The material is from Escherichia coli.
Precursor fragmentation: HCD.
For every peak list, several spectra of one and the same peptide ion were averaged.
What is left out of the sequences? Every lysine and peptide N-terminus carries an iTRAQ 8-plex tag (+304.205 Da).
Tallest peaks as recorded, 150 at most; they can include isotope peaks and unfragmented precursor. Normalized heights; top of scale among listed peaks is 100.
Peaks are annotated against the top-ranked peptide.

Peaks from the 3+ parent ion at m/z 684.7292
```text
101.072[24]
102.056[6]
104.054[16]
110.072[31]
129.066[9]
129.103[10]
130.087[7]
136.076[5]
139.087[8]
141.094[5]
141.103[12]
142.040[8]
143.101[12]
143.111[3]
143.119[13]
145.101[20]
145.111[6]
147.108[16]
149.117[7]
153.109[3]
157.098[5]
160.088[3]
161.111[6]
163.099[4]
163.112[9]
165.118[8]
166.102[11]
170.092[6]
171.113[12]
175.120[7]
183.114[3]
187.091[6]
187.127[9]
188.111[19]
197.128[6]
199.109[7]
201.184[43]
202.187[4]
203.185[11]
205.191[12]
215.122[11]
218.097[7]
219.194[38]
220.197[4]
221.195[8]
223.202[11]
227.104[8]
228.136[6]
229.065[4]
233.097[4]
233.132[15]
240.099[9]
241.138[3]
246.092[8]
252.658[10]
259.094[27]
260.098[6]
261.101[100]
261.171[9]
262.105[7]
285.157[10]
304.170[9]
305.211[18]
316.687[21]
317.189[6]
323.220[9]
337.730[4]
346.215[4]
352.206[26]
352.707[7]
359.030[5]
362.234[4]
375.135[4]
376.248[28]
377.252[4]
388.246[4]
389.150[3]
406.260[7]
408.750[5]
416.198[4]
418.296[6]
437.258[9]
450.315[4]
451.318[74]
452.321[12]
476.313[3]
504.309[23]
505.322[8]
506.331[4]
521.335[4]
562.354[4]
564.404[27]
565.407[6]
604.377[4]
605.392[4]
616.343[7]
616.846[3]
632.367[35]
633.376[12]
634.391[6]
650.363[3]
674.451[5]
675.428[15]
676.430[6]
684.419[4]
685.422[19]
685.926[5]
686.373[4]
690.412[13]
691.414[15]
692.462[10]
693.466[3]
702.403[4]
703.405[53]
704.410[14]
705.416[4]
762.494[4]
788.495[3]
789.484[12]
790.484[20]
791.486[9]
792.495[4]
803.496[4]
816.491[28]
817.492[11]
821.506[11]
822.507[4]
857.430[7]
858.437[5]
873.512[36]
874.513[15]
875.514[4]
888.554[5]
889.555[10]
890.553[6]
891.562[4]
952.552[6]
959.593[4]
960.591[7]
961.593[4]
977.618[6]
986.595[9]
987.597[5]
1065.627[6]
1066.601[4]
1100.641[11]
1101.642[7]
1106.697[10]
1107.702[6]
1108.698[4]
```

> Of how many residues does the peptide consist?
Peptide length = 13 residues.

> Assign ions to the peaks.
451.318 [y1], 703.405 [b4], 873.512 [b6], 632.367 [b3], 816.491 [b5], 376.248 [b1], 564.404 [y2], 101.072 [imm Q], 504.309 [b2], 305.211 [cleaved tag], 104.054 [imm M], 874.513 [b6 M+1], 704.410 [b4 M+1], 633.376 [b3 M+1], 452.321 [y1 M+1], 1100.641 [b8], 821.506 [y4], 817.492 [b5 M+1], 692.462 [y3], 285.157 [GLN internal], 986.595 [b7], 1101.642 [b8 M+1], 565.407 [y2 M+1], 952.552 [y5], 102.056 [imm E], 987.597 [b7 M+1], 674.451 [y3-H2O], 604.377 [a3], 803.496 [y4-H2O], 705.416 [b4 M+2], 875.514 [b6 M+2], 375.135 [NME internal], 416.198 [GLNM internal], 377.252 [b1 M+1], 686.373 [b4-NH3], 822.507 [y4 M+1], 702.403 [y10-NH3++], 693.466 [y3 M+1], 476.313 [a2], 788.495 [a5], 389.150 [MEQ internal]

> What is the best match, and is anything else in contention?
  AQQAIGLNMEQIK | 99%